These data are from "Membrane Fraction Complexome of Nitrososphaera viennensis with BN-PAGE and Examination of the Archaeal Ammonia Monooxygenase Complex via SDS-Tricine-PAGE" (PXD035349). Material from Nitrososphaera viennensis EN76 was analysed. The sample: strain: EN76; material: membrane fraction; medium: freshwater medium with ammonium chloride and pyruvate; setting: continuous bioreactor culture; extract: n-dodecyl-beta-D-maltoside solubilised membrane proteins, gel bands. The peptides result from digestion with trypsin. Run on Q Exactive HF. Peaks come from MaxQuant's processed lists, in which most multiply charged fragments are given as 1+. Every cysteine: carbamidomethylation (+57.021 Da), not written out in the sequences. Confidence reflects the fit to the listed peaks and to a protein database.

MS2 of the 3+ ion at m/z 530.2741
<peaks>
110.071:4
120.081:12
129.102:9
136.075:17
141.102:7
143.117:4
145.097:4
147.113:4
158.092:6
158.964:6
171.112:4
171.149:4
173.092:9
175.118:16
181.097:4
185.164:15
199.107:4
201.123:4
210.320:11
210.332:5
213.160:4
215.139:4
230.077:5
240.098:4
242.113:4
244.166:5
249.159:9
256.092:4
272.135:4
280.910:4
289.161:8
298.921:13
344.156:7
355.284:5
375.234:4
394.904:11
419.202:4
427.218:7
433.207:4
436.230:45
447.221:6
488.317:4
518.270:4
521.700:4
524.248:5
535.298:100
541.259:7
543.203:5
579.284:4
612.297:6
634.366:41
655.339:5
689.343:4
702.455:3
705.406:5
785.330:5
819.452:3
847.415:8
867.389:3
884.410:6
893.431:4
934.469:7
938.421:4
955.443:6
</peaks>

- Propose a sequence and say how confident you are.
  ATGNPTIDNAVVFNR
Reliability: confident, 99%

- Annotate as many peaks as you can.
  120.081: Imm-F
143.117: AV-CO internal
145.097: a2
158.092: y1-NH3
171.112: AV internal
173.092: b2
175.118: y1
181.097: PT-H2O internal
199.107: PT internal
215.139: TI internal
230.077: DN internal
272.135: y2-NH3
289.161: y2
344.156: b4
419.202: y3-NH3
427.218: PTID internal
436.230: y3
518.270: y4-NH3
524.248: b6-H2O
535.298: y4
541.259: PTIDN internal
612.297: PTIDNA internal
634.366: y5
655.339: b7
705.406: y6
819.452: y7
867.389: b9-NH3
884.410: b9
934.469: y8
938.421: b10-NH3
955.443: b10

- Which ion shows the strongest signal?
  m/z 535.298 corresponds to y4, i.e. the last 4 residues (VFNR), charge 1+.

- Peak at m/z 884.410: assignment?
  m/z 884.410 represents b9, namely the first 9 residues (ATGNPTIDN), charge 1+.

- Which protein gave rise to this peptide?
  ABC efflux transporter, FtsX-domain permease protein (NVIE_028560, A0A060HPR4), residues 208 to 222.